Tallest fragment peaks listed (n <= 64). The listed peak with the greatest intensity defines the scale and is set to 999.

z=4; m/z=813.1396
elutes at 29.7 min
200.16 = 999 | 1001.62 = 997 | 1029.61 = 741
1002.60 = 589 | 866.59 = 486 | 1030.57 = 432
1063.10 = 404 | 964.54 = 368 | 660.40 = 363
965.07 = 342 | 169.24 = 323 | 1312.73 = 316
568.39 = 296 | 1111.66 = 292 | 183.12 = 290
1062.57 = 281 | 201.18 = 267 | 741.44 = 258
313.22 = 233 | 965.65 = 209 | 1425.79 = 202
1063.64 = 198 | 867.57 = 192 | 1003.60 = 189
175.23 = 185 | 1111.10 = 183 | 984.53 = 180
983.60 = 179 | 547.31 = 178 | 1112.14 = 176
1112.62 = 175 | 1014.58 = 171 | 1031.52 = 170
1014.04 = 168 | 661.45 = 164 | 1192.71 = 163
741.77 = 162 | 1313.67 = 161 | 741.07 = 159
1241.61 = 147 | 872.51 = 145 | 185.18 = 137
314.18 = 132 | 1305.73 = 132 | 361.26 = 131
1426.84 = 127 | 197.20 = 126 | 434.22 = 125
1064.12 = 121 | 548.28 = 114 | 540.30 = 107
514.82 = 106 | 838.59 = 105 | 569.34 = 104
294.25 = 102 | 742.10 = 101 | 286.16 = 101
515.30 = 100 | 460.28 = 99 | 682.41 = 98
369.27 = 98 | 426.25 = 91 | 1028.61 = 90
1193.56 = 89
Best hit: RPGSAVPSGGYPPVGGGYTEGYDRPDAYGPPR
Reliability: 0.90
PTMs: none | Molecular formula: C144H209N41O46 | Calculated monoisotopic mass: 3248.5275 Da | Share of listed intensity explained: 43% | Backbone bonds with an ion: 13 of 31 | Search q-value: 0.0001 | Taxon: Apis mellifera | Residues the ladder does not order: R1-V6, P7-G10, G15-E20, G21-D23, P25-D26, A27-Y28
Annotation: 175.23 is y1 | 185.18 is y3(2+) | 294.25 is b3-NH3 | 369.27 is y3 | 426.25 is y4 | 514.82 is y9(2+) | 568.39 is b6 | 569.34 is b6 13C | 660.40 is y6 | 661.45 is y6 13C | 682.41 is y12(2+) | 741.44 is y21(3+) | 866.59 is b10 | 867.57 is b10 13C | 872.51 is y8 | 964.54 is y18(2+) | 1001.62 is a11 | 1014.04 is y19(2+) | 1028.61 is y9 | 1029.61 is b11 | 1030.57 is b11 13C | 1062.57 is y20(2+) | 1111.10 is y21(2+) | 1192.71 is y22(2+) | 1305.73 is b14-NH3

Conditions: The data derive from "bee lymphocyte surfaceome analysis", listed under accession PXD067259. This sample is of Apis mellifera origin. Experimental condition: material: hemocytes; extract: cell-surface tryptic shaving peptides. Protease for the digest: trypsin. MS2 spectra: HCD, acquired on Orbitrap Exploris 240. Expect fragment mass errors of up to 0.5 m/z.